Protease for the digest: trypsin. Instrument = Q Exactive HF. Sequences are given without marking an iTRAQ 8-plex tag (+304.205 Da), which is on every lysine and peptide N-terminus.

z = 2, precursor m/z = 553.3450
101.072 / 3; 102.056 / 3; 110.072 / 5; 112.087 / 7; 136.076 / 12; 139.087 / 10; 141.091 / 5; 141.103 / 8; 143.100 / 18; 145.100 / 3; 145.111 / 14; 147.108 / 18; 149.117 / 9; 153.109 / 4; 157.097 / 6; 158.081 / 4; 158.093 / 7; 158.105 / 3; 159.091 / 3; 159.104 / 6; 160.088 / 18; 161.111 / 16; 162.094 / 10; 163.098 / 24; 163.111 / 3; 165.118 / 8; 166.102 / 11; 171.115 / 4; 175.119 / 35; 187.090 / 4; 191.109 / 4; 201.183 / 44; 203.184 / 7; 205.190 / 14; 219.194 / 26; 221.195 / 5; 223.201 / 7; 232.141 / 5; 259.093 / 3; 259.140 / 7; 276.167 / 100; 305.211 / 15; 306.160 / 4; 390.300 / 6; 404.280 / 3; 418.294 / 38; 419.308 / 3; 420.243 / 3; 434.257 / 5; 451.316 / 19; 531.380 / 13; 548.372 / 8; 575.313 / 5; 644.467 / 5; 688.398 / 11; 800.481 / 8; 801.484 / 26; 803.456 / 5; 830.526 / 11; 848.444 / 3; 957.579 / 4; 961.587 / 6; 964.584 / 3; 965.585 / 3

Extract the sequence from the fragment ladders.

Precursor m/z 553.3450 at 2+ works out to 1104.675 Da neutral mass.

Start at 19.018 (water plus a proton) and follow the y series from the C-terminus:
y1 175.119: +156.101 = R
y2 276.167: +101.048 = T
y ion 575.313: +299.146 = a gap that may be L/I + W (this step gives no order)
y ion 688.398: +113.085 = L/I
Step from the final y ion to the whole peptide (MH+): 417.28 = L/I with the terminal +304.21

b series, read from the N-terminus, starting from a proton (1.007):
b1 418.294: +417.287 = L/I with the terminal +304.21
b2 531.380: +113.086 = L/I
b3 644.467: +113.087 = L/I
b5 830.526: +186.059 = a gap that may be A + D, or E + G (this step gives no order)
Mass difference, last b ion to MH+ minus H2O: 257.15 = a gap that may be R + T (this step gives no order)

Together the steps give LLL{186.059}TR, with each open stretch written as its mass. L = Leu or Ile.

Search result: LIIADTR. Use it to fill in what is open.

Gap 186.059 -> AD (186.064)
The peptide's calculated mass is 1104.681 Da.

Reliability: firm, 98%
Ions assigned: 112.087 [immonium R-NH3]; 158.093 [y1-NH3]; 175.119 [y1]; 259.140 [y2-NH3]; 276.167 [y2]; 305.211 [whole tag]; 390.300 [a1]; 418.294 [b1]; 531.380 [b2]; 575.313 [y5]; 644.467 [b3]; 688.398 [y6]; 830.526 [b5]